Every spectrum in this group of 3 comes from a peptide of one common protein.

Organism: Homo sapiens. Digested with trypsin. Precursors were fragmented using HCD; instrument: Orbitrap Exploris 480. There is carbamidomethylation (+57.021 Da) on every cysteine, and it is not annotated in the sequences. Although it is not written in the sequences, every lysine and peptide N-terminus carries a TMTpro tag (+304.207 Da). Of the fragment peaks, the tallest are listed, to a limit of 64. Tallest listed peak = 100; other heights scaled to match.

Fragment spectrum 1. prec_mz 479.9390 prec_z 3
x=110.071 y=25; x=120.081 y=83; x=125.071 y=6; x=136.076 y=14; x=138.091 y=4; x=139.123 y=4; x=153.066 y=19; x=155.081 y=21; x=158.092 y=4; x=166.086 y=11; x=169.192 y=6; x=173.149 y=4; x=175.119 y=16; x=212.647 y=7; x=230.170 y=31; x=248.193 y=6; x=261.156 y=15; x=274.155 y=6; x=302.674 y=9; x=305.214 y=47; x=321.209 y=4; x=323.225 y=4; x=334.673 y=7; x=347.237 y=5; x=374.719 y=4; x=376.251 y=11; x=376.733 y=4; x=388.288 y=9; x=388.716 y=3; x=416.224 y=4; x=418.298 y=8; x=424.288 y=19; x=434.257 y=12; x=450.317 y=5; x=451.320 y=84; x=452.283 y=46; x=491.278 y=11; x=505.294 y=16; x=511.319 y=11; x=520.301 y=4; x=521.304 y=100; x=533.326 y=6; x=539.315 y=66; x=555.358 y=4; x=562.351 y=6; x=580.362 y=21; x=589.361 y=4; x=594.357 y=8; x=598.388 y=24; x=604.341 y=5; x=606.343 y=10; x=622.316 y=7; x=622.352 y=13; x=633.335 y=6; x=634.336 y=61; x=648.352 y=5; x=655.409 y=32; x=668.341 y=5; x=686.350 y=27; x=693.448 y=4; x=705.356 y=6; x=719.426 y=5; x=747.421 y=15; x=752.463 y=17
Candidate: FSM(+15.99)PGFK
Reliability: confident
Peak annotations:
x=110.071 y=25 ?; x=120.081 y=83 F immonium; x=125.071 y=6 ?; x=136.076 y=14 ?; x=138.091 y=4 ?; x=139.123 y=4 ?; x=153.066 y=19 ?; x=155.081 y=21 internal PG; x=158.092 y=4 ?; x=166.086 y=11 ?; x=169.192 y=6 ?; x=173.149 y=4 ?; x=175.119 y=16 ?; x=212.647 y=7 ?; x=230.170 y=31 ?; x=248.193 y=6 ?; x=261.156 y=15 ?; x=274.155 y=6 ?; x=302.674 y=9 ?; x=305.214 y=47 intact tag; x=321.209 y=4 ?; x=323.225 y=4 ?; x=334.673 y=7 ?; x=347.237 y=5 ?; x=374.719 y=4 ?; x=376.251 y=11 ?; x=376.733 y=4 y4++; x=388.288 y=9 ?; x=388.716 y=3 ?; x=416.224 y=4 ?; x=418.298 y=8 ?; x=424.288 y=19 a1; x=434.257 y=12 ?; x=450.317 y=5 ?; x=451.320 y=84 y1; x=452.283 y=46 b1; x=491.278 y=11 ?; x=505.294 y=16 ?; x=511.319 y=11 a2; x=520.301 y=4 ?; x=521.304 y=100 b2-H2O; x=533.326 y=6 ?; x=539.315 y=66 b2; x=555.358 y=4 ?; x=562.351 y=6 ?; x=580.362 y=21 ?; x=589.361 y=4 ?; x=594.357 y=8 ?; x=598.388 y=24 y2; x=604.341 y=5 ?; x=606.343 y=10 ?; x=622.316 y=7 ?; x=622.352 y=13 b3-CH4SO; x=633.335 y=6 ?; x=634.336 y=61 ?; x=648.352 y=5 ?; x=655.409 y=32 y3; x=668.341 y=5 b3-H2O; x=686.350 y=27 b3; x=693.448 y=4 ?; x=705.356 y=6 ?; x=719.426 y=5 ?; x=747.421 y=15 ?; x=752.463 y=17 y4

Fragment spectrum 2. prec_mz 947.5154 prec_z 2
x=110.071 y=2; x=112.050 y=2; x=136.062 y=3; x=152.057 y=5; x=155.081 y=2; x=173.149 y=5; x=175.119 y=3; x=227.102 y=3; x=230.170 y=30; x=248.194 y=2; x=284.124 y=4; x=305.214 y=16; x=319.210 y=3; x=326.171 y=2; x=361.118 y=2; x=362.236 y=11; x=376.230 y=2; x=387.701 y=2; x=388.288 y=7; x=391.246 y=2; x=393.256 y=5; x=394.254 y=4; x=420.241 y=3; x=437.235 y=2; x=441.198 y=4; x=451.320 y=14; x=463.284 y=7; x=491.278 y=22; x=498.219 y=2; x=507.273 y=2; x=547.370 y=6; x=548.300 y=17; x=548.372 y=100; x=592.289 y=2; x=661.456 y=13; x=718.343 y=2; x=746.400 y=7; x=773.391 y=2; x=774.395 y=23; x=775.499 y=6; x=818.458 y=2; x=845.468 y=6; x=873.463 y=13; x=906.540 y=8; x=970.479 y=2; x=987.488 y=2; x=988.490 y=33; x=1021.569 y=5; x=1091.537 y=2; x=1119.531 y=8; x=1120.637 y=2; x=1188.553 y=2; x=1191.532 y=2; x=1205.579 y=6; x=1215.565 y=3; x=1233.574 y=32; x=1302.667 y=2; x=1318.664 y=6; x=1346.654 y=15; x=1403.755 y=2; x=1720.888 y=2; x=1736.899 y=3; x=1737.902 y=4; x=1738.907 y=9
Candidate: GEGPEVDMNLPK
Reliability: confident
Peak annotations:
x=110.071 y=2 ?; x=112.050 y=2 ?; x=136.062 y=3 ?; x=152.057 y=5 ?; x=155.081 y=2 internal GP; x=173.149 y=5 ?; x=175.119 y=3 ?; x=227.102 y=3 internal PE; x=230.170 y=30 ?; x=248.194 y=2 ?; x=284.124 y=4 internal EGP; x=305.214 y=16 intact tag; x=319.210 y=3 ?; x=326.171 y=2 internal PEV; x=361.118 y=2 internal DMN; x=362.236 y=11 b1; x=376.230 y=2 ?; x=387.701 y=2 ?; x=388.288 y=7 ?; x=391.246 y=2 ?; x=393.256 y=5 ?; x=394.254 y=4 ?; x=420.241 y=3 ?; x=437.235 y=2 ?; x=441.198 y=4 internal PEVD; x=451.320 y=14 y1; x=463.284 y=7 a2; x=491.278 y=22 b2; x=498.219 y=2 ?; x=507.273 y=2 ?; x=547.370 y=6 ?; x=548.300 y=17 b3; x=548.372 y=100 y2; x=592.289 y=2 ?; x=661.456 y=13 y3; x=718.343 y=2 ?; x=746.400 y=7 a5; x=773.391 y=2 ?; x=774.395 y=23 b5; x=775.499 y=6 y4; x=818.458 y=2 ?; x=845.468 y=6 a6; x=873.463 y=13 b6; x=906.540 y=8 y5; x=970.479 y=2 b7-H2O; x=987.488 y=2 ?; x=988.490 y=33 b7; x=1021.569 y=5 y6; x=1091.537 y=2 a8; x=1119.531 y=8 b8; x=1120.637 y=2 y7; x=1188.553 y=2 ?; x=1191.532 y=2 ?; x=1205.579 y=6 a9; x=1215.565 y=3 b9-H2O; x=1233.574 y=32 b9; x=1302.667 y=2 ?; x=1318.664 y=6 a10; x=1346.654 y=15 b10; x=1403.755 y=2 y10; x=1720.888 y=2 ?; x=1736.899 y=3 ?; x=1737.902 y=4 ?; x=1738.907 y=9 ?

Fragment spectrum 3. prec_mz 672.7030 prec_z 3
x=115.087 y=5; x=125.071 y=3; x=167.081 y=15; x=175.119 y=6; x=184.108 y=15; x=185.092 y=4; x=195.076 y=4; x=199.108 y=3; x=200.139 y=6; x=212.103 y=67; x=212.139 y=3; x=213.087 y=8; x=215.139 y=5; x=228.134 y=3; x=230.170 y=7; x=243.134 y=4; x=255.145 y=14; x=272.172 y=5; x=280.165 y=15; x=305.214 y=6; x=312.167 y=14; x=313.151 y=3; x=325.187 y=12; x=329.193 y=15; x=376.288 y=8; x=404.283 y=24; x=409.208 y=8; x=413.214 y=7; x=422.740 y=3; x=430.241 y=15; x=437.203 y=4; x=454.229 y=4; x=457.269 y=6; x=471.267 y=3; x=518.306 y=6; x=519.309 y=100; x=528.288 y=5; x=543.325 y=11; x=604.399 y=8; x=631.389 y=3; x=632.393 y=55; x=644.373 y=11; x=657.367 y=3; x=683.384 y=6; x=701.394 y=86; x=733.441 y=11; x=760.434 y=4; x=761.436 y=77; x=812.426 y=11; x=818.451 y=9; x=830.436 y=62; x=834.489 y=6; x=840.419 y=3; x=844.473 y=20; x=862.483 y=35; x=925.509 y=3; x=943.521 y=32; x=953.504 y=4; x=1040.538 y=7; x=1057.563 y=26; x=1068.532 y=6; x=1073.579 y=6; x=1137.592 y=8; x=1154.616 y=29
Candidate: VDIETPNLEGTLTGPR
Reliability: confident
Peak annotations:
x=115.087 y=5 ?; x=125.071 y=3 ?; x=167.081 y=15 ?; x=175.119 y=6 y1; x=184.108 y=15 internal PN-CO; x=185.092 y=4 ?; x=195.076 y=4 ?; x=199.108 y=3 internal TP; x=200.139 y=6 internal NL-CO; x=212.103 y=67 internal PN; x=212.139 y=3 ?; x=213.087 y=8 ?; x=215.139 y=5 internal TL; x=228.134 y=3 internal NL; x=230.170 y=7 ?; x=243.134 y=4 internal IE; x=255.145 y=14 y2-NH3; x=272.172 y=5 y2; x=280.165 y=15 ?; x=305.214 y=6 intact tag; x=312.167 y=14 y3-NH3; x=313.151 y=3 internal TPN; x=325.187 y=12 internal PNL; x=329.193 y=15 y3; x=376.288 y=8 a1; x=404.283 y=24 b1; x=409.208 y=8 ?; x=413.214 y=7 y4-NH3; x=422.740 y=3 ?; x=430.241 y=15 y4; x=437.203 y=4 ?; x=454.229 y=4 internal PNLE; x=457.269 y=6 ?; x=471.267 y=3 ?; x=518.306 y=6 ?; x=519.309 y=100 b2; x=528.288 y=5 ?; x=543.325 y=11 y5; x=604.399 y=8 a3; x=631.389 y=3 ?; x=632.393 y=55 b3; x=644.373 y=11 y6; x=657.367 y=3 ?; x=683.384 y=6 y7-H2O; x=701.394 y=86 y7; x=733.441 y=11 a4; x=760.434 y=4 ?; x=761.436 y=77 b4; x=812.426 y=11 y8-H2O; x=818.451 y=9 ?; x=830.436 y=62 y8; x=834.489 y=6 a5; x=840.419 y=3 ?; x=844.473 y=20 b5-H2O; x=862.483 y=35 b5; x=925.509 y=3 y9-H2O; x=943.521 y=32 y9; x=953.504 y=4 ?; x=1040.538 y=7 y10-NH3; x=1057.563 y=26 y10; x=1068.532 y=6 ?; x=1073.579 y=6 b7; x=1137.592 y=8 y11-NH3; x=1154.616 y=29 y11

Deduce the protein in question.
Neuroblast differentiation-associated protein AHNAK (AHNAK, Q09666).